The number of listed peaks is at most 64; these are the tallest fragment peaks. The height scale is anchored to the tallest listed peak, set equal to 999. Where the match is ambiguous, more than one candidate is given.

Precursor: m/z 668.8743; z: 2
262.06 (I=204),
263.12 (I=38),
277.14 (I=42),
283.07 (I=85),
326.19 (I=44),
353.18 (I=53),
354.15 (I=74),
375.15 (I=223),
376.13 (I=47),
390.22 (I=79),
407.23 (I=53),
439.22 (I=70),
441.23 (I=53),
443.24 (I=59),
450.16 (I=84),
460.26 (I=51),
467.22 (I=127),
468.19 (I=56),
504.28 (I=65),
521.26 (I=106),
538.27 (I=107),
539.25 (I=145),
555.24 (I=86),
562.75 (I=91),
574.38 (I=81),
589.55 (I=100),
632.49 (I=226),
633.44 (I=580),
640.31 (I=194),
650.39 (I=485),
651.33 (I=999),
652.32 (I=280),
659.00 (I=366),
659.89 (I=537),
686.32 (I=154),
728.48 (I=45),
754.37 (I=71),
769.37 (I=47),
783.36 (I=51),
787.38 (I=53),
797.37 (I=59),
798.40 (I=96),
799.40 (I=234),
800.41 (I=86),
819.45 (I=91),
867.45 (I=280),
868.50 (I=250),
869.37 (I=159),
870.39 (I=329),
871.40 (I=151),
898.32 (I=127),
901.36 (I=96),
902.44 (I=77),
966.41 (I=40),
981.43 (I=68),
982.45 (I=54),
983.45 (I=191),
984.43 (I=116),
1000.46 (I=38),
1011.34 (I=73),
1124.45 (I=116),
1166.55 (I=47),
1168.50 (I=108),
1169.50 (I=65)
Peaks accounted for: {"a4": 326.19, "y3": 353.18, "b4": 354.15, "a5": 439.22, "b5-NH3": 450.16, "b5": 467.22, "b6-NH3 or y5-H2O": 521.26, "b6": 538.27, "y5": 539.25, "y12++": 633.44, "b7": 651.33, "b7 isotope": 652.32, "parent-H2O++": 659.89, "y6": 686.32, "b8": 798.40, "y7": 799.40, "y7 isotope": 800.41, "b9-H2O": 867.45, "y8": 870.39, "y8 isotope": 871.40, "y9": 983.45, "y11 or b12-H2O": 1168.50}
Leading candidate: APGQLALFSVSDK[+4.0251]
Estimated confidence: almost certain, 99%
Mods: a SILAC label on K13
Calculated monoisotopic mass: 1335.7336 Da
Protein match: Bifunctional purine biosynthesis protein ATIC (ATIC, P31939)
Residues: 2-14

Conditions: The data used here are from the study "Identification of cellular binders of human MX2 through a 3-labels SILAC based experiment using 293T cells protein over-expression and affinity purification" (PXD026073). Sampled organism(s): Homo sapiens. Sample details: strain: 293T; material: cell lysate; extract: streptavidin affinity purification. For digestion, trypsin was used. Acquisition was done on LTQ Orbitrap Velos. Fragment tolerance: 0.5 m/z.